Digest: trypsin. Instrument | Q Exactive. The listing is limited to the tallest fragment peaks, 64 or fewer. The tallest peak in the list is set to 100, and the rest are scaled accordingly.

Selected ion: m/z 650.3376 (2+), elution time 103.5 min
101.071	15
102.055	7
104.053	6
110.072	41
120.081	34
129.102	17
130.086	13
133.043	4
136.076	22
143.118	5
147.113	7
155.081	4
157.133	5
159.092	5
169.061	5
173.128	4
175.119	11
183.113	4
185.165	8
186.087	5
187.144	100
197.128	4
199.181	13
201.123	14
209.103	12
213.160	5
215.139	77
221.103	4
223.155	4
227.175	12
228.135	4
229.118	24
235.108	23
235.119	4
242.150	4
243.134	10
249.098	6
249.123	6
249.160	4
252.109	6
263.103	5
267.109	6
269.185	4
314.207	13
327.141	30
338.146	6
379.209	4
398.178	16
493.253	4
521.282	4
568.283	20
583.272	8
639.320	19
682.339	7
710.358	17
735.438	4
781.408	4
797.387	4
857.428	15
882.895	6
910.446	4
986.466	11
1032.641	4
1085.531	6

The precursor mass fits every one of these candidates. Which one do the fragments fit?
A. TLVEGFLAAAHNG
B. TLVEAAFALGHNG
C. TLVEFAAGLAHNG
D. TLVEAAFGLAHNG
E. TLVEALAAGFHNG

Candidate C: TLVEFAAGLAHNG. Matched ions (b and y): 7 for A, 7 for B, 10 for C, 8 for D and 6 for E.

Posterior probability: 99%
Fragment ions:
102.055 imm. E
110.072 imm. H
120.081 imm. F
185.165 int LV-CO
187.144 a2
197.128 b2-H2O
201.123 int VE-CO
209.103 int AH
213.160 int LV
215.139 b2
229.118 int VE
242.150 int AGL
252.109 int HN
314.207 b3
327.141 y3
379.209 int GLAH
398.178 y4
568.283 y6
639.320 y7
710.358 y8
857.428 y9
986.466 y10
1085.531 y11